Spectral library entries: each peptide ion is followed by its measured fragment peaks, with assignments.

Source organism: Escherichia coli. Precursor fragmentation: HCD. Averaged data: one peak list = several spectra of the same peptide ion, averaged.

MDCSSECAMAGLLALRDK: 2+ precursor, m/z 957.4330
• 885.5563:999 = y8
• 1087.6422:615 = y10
• 244.1306:526 = y2-H2O
• 602.3640:459 = y5
• 715.4466:424 = y6
• 1158.6766:422 = y11
• 229.1562:378
• 712.3836:277
• 212.1041:260
• 440.2524:252
• 1200.7013:233
• 825.2287:220
• 1175.5605:211
• 147.1135:203 = y1
• 694.1810:202
• 251.1511:199
• 418.2424:199 = y3
• 364.2355:193
• 833.3903:182
• 828.5217:177
• 531.3271:174 = y4
• 508.1205:172
• 1189.5386:163
• 187.1089:160
• 579.1567:156
• 226.1197:154
• 754.1896:146
• 136.0763:137
• 466.2661:137
• 175.1200:128
• 527.2819:128
• 867.4028:119
• 891.4123:117
• 211.1449:116
• 931.5226:114
• 217.1358:110
• 780.3618:100
• 1302.6218:84
• 791.4452:84
• 716.3289:84
• 723.3587:80
• 1631.8655:78
• 947.9448:75
• 529.2665:75
Assignment confidence: 0.99

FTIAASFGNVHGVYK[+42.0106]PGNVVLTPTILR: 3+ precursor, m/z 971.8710
• 1279.7753:999 = y12
• 912.5901:746 = y8
• 813.5217:587 = y7
• 700.4391:333 = y6
• 599.3891:328 = y5
• 344.1968:326 = b3-H2O
• 269.1241:253 = internal PGN
• 1634.8304:250 = b15
• 313.1870:248 = internal NVV
• 249.1232:240 = b2
• 231.1128:229 = b2-H2O
• 1205.6661:214 = y22²⁺
• 368.1925:204 = internal PGNV
• 1202.5988:191 = b12
• 221.1283:181 = a2
• 1011.6628:171 = y9
• 1276.7054:162 = y24²⁺
• 340.1980:161
• 1241.1945:160 = y23²⁺
• 1131.5577:158
• 1273.6342:154
• 1612.9421:154 = y14
• 1769.0450:152 = y16
• 1170.5729:143
• 1531.7415:135
• 1114.0544:128
• 953.5518:125 = y17²⁺
• 1481.7551:120
• 1464.7224:119 = b14
• 1269.6514:114
• 1182.7225:112 = y11
• 213.1600:111 = internal VL
• 1301.6646:109 = b13
• 214.1190:107 = internal NV
• 433.2460:106 = b4
• 1449.8777:101 = y13
• 910.4601:98
• 640.3926:93 = y12²⁺
• 373.1878:93
• 627.3281:91
• 1044.5314:86
• 1088.6165:86 = y20²⁺
• 1333.7500:85
• 1106.5782:84
• 1386.7128:83
• 362.2099:81 = b3
• 1125.7083:81 = y10
• 1467.7452:80
• 1023.5398:79
• 329.1461:78
• 286.1778:78 = internal TIA
• 1145.5746:77 = b11
• 486.2748:77 = b5-H2O
• 1450.8633:77 = y13 isotope
• 1162.1548:76 = y21²⁺
• 798.3982:74
• 1233.6508:74
• 1262.7455:74 = y12-NH3
• 1416.7079:74
• 940.4723:71
• 1199.6182:70
• 1089.6064:68
• 954.5341:68
• 1268.6843:66
Assignment confidence: 0.99